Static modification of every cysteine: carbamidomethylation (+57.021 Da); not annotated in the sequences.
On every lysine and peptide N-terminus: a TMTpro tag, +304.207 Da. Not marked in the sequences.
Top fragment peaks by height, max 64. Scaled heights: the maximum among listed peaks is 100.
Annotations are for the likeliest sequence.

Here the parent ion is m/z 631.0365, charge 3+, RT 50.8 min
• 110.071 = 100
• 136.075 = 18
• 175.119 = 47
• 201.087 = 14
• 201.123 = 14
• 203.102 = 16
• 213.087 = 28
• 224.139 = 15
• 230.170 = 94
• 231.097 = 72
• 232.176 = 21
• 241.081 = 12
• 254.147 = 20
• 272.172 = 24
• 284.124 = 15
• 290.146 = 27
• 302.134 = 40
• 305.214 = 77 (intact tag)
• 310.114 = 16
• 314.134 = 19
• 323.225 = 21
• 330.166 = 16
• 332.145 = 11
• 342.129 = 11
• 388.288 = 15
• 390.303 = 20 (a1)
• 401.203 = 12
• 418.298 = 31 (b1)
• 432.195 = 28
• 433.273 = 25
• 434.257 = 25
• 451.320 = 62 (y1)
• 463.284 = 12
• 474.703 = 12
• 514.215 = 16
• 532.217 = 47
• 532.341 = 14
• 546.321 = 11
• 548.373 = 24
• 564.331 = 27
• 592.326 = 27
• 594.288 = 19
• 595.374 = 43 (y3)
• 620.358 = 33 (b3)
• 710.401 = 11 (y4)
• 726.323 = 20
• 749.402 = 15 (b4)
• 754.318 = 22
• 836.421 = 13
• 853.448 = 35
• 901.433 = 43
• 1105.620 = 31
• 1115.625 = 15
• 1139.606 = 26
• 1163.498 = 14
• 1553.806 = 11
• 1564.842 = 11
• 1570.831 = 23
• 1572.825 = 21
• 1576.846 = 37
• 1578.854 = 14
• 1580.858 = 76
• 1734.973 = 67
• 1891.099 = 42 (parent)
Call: LSDEKDSGK 0.90
Modified residues: only the fixed ones | Monoisotopic mass: 1890.0880 Da | Matched intensity: 19% | Bonds covered: 6 of 8 | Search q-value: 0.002 | Source protein: Eukaryotic translation initiation factor 5B (Eif5b, Q05D44) | Order taken from the database: S2-D3, S7-G8

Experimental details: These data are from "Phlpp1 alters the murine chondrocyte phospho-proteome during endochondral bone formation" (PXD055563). Taxonomy: Mus musculus. Recorded for this sample: material: chondrocytes; extract: total protein (unenriched); fraction: 05. Digestion of the proteins employed trypsin. Instrument used: Orbitrap Fusion Lumos.